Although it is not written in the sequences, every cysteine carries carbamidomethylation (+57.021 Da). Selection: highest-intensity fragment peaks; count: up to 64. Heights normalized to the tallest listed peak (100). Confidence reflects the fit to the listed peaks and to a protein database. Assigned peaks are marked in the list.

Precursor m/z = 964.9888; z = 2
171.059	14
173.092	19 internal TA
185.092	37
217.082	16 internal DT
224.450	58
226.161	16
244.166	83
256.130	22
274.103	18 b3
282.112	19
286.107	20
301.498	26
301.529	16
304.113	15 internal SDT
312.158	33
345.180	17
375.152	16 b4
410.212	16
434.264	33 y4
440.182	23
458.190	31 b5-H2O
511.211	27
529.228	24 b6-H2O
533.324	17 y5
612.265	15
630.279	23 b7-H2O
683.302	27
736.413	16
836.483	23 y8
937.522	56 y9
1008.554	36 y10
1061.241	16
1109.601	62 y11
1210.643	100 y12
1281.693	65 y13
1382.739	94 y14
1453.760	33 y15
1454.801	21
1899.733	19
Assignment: ASDTTATATTATTTTVSTVK (0.99)
Mods: none
Mass error: +2.3 ppm
Matched intensity: 56%
Cleavages seen: 12 of 19
Order not shown by the fragments: A1-D3, S17-K20

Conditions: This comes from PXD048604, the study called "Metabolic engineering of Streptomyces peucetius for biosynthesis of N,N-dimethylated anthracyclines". Source species: Streptomyces peucetius subsp. caesius. The protease used was trypsin. Precursors were fragmented using HCD; instrument: Q Exactive HF.